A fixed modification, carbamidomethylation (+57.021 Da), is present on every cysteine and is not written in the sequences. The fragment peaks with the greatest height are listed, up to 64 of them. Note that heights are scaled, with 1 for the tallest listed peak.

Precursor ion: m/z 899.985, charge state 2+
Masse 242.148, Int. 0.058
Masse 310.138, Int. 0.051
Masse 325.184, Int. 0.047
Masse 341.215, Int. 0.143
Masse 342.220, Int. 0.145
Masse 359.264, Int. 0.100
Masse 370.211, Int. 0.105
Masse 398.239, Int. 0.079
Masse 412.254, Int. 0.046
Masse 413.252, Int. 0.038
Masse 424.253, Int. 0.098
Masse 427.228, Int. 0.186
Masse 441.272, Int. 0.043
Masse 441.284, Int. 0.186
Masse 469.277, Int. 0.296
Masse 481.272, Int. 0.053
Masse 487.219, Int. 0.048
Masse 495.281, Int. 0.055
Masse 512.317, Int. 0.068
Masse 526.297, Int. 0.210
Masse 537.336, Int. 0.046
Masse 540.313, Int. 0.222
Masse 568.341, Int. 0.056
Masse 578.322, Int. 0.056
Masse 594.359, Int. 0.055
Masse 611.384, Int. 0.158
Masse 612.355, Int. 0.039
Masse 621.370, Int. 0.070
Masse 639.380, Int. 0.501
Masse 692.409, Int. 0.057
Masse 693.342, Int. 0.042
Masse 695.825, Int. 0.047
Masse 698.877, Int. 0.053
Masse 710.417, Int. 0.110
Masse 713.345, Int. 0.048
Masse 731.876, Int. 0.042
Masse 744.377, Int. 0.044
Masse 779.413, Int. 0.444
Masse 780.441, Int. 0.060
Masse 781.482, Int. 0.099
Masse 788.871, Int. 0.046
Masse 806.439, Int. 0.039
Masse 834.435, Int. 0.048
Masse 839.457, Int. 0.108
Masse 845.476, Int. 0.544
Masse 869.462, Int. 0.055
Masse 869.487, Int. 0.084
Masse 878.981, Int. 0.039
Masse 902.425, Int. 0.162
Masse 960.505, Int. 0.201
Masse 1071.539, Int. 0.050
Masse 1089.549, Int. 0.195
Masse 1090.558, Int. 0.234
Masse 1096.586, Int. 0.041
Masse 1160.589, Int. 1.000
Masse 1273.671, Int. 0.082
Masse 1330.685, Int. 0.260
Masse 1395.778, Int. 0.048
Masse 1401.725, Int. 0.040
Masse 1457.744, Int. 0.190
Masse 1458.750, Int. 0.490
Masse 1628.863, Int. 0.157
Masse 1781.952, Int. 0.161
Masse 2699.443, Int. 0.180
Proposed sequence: AVAVGAGIAEDPM[Oxidation]EIIVK
Match confidence: firm
Mods: oxidation on M13
Chemical formula: C79H135N19O26S
Explained intensity: 68%
Cleavages seen: 11 of 17
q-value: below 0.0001
Marked peaks: 242.15 -> b3, 341.22 -> b4, 359.26 -> y3, 398.24 -> b5, 441.28 -> a6, 469.28 -> b6, 487.22 -> internal PM[Oxidation]EI, 526.30 -> b7, 611.38 -> a8, 621.37 -> b8-H2O, 639.38 -> b8, 692.41 -> b9-H2O, 710.42 -> b9, 779.41 -> y15++, 781.48 -> y7-CH4SO, 839.46 -> b10, 845.48 -> y7, 960.51 -> y8, 1071.54 -> y9-H2O, 1089.55 -> y9, 1090.56 -> y9 isotope, 1096.59 -> y10-CH4SO, 1160.59 -> y10, 1273.67 -> y11, 1330.69 -> y12, 1401.73 -> y13, 1458.75 -> y14, 1628.86 -> y16

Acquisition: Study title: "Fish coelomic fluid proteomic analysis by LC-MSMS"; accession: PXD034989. Enzyme used for proteolysis: trypsin. Instrument | timsTOF Pro.